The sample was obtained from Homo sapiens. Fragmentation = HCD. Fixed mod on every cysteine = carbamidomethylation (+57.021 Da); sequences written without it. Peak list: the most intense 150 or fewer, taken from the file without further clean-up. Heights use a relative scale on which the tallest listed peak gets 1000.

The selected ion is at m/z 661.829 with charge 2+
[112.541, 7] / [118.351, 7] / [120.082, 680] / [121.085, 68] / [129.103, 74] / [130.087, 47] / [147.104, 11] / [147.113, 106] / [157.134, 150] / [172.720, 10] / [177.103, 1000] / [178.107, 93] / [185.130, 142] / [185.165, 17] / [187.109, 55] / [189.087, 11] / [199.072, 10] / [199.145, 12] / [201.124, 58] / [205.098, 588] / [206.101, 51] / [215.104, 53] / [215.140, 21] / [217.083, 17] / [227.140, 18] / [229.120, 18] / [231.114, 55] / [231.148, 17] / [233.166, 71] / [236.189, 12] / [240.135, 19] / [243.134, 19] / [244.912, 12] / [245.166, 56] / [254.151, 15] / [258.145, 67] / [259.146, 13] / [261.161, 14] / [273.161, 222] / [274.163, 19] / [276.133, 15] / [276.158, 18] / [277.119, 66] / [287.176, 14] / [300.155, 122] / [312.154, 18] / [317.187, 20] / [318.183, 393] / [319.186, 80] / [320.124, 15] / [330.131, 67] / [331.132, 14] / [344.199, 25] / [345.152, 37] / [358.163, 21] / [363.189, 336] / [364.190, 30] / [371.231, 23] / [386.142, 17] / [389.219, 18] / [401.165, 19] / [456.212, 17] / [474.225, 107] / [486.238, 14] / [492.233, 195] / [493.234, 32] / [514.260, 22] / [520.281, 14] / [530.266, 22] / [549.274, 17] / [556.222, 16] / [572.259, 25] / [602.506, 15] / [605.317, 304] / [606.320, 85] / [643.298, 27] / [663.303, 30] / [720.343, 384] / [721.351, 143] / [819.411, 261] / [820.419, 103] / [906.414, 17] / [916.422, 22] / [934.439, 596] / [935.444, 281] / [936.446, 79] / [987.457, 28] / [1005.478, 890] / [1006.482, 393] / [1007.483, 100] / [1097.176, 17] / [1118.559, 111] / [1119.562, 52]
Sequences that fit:
1) GFIADVDLESEK	99%
Calculated mass: 1321.6402 Da | Matched intensity: 89% | Backbone bonds with an ion: 10 of 11 | Protein: Sphingosine kinase 1 (SPHK1, Q9NYA1) | Location: 172-183 | Species: Homo sapiens | Precursor neutral mass: 1321.643 Da
Annotation: 120.082 -> Imm-F; 121.085 -> Imm-F isotope; 129.103 -> y1-18; 130.087 -> y1-17; 147.113 -> y1; 157.134 -> internal-IA-28; 177.103 -> a2; 178.107 -> a2 isotope; 185.130 -> internal-IA; 187.109 -> internal-DV-28; 189.087 -> internal-ES-28; 199.072 -> internal-ES-18; 201.124 -> internal-DL-28; 205.098 -> b2; 206.101 -> b2 isotope; 215.104 -> internal-DV; 215.140 -> internal-LE-28; 217.083 -> internal-ES; 229.120 -> internal-DL; 233.166 -> internal-FI-28; 243.134 -> internal-LE; 258.145 -> y2-18; 261.161 -> internal-FI; 276.158 -> y2; 300.155 -> internal-IAD; 318.183 -> b3; 319.186 -> b3 isotope; 330.131 -> internal-DVD; 331.132 -> internal-DVD isotope; 358.163 -> internal-DLE; 363.189 -> y3; 364.190 -> y3 isotope; 389.219 -> b4; 474.225 -> y4-18; 486.238 -> b5-18; 492.233 -> y4; 493.234 -> y4 isotope; 605.317 -> y5; 606.320 -> y5 isotope; 720.343 -> y6; 721.351 -> y6 isotope; 819.411 -> y7; 820.419 -> y7 isotope; 916.422 -> y8-18; 934.439 -> y8; 935.444 -> y8 isotope; 936.446 -> y8 2nd isotope; 1005.478 -> y9; 1006.482 -> y9 isotope; 1007.483 -> y9 2nd isotope; 1118.559 -> y10; 1119.562 -> y10 isotope